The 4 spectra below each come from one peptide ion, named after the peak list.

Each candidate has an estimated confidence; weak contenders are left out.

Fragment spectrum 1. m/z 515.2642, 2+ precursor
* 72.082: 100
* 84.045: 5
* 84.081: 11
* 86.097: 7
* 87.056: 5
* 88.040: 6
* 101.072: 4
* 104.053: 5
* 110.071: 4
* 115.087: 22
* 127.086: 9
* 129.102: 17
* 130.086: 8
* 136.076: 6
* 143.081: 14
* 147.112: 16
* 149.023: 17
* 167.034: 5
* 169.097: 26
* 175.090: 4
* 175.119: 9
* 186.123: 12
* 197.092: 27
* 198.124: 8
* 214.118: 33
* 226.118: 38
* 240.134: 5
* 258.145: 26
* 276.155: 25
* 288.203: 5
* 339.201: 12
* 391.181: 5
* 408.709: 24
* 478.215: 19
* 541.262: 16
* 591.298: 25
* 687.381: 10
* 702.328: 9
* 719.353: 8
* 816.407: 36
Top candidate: VNPQISDEK (prob. 99%)
Assignments: imm(V) (72.082), imm(E-H2O) (84.045), imm(K-NH3) (84.081), imm(L/I) (86.097), imm(N) (87.056), imm(D) (88.040), imm(Q) (101.072), y1-H2O (129.102), y1-NH3 (130.086), y1 (147.112), a2 (186.123), b2-NH3 (197.092), internal PQ-CO (198.124), b2 (214.118), internal PQ (226.118), y2-H2O (258.145), y2 (276.155), internal PQI (339.201), y3 (391.181), y7^2 (408.709), y4 (478.215), internal PQISD (541.262), y5 (591.298), y6-NH3 (702.328), y6 (719.353), y7 (816.407)

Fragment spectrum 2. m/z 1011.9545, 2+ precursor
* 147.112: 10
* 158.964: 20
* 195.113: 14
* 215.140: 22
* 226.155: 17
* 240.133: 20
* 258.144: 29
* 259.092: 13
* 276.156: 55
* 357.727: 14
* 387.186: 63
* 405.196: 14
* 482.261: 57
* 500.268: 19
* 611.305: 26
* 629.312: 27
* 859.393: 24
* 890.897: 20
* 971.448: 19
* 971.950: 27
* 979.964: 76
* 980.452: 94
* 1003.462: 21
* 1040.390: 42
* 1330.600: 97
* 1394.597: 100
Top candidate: EIKEEPKEEEM[Oxidation]TEEEK (prob. 90%)
Assignments: y1 (147.112), a2 (215.140), internal PK (226.155), y2-H2O (258.144), internal EE (259.092), y2 (276.156), y3-H2O (387.186), y3 (405.196), b4-H2O (482.261), b4 (500.268), b5-H2O (611.305), b5 (629.312), y14^2 (890.897), y8 (1040.390), y11-CH4SO (1330.600), y11 (1394.597)

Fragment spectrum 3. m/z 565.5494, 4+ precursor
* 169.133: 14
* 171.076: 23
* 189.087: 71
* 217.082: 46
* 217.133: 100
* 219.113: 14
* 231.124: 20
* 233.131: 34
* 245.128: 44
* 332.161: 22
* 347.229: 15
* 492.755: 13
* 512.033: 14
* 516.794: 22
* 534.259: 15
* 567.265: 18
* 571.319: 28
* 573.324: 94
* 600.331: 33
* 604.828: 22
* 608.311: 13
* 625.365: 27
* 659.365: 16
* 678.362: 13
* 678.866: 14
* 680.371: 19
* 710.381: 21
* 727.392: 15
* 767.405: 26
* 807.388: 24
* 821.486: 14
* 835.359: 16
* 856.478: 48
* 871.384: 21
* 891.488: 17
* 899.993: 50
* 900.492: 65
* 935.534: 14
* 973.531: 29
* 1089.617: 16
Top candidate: SEPFSPSLRPEPPKHPESIK (prob. 90%)
Assignments: a2 (189.087), b2 (217.082), internal PF-CO (217.133), internal PF (245.128), internal PFS (332.161), y3 (347.229), y9^2 (516.794), y15^3 (571.319), y5 (573.324), y16^3 (600.331), internal PSLRPE (680.371), y6 (710.381), y15^2 (856.478), y16-NH3^2 (891.488), y16^2 (899.993), y16^2 M+1 (900.492), y8 (935.534), y17^2 (973.531)

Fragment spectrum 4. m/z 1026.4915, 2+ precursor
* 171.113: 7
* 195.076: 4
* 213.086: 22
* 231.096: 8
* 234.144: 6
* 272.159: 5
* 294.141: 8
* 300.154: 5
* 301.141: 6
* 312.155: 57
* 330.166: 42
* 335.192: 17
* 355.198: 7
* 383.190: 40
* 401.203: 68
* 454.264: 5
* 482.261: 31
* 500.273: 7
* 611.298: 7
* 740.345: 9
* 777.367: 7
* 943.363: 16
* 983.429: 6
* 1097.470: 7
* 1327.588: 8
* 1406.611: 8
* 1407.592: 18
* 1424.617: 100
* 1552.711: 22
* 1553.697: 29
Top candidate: ETVAVKPTENNEEEFTSK (prob. 99%)
Assignments: internal VA (171.113), b2-H2O (213.086), b2 (231.096), y2 (234.144), internal TVA (272.159), b3-H2O (312.155), b3 (330.166), y3 (335.192), b4-H2O (383.190), b4 (401.203), y4 (482.261), b5 (500.273), y5 (611.298), y6 (740.345), y8 (983.429), y9 (1097.470), y12-H2O (1406.611), y12-NH3 (1407.592), y12 (1424.617), y13 (1552.711), b14-NH3 (1553.697)

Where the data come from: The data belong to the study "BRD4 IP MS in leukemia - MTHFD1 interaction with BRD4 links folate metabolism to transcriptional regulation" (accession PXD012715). The sample originates from Homo sapiens. Conditions of this sample: material: nuclear extract of leukemia cells; extract: BRD4 immunopurification, on-bead digest. Proteolysis was carried out with trypsin. Fragment spectra were generated by HCD and measured on Q Exactive.